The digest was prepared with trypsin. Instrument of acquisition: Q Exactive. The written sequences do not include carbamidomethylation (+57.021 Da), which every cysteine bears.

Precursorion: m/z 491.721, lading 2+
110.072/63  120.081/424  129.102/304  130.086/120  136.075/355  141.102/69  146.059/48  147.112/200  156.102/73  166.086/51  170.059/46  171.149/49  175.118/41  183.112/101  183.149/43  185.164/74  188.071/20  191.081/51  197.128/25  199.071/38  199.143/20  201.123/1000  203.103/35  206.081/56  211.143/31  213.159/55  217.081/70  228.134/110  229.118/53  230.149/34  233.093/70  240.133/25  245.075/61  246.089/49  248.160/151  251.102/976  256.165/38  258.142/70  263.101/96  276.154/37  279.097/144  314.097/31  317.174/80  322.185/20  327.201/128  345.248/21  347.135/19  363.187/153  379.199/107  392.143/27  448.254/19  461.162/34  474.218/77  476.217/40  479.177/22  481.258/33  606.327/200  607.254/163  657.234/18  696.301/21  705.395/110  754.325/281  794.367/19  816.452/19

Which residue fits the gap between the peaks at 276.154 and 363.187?
With a residue mass of 87.032, serine (S) matches the gap of 87.033.

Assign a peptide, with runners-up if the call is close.
DLFDESEK (98%)

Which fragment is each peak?
120.081  F immonium
129.102  y1-H2O
130.086  y1-NH3
147.112  y1
201.123  a2
229.118  b2
258.142  y2-H2O
276.154  y2
363.187  y3
392.143  int. FDE
474.218  y4-H2O
479.177  int. FDES
607.254  y5
754.325  y6

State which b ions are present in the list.
b2.

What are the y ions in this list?
y1, y2, y3, y5 and y6.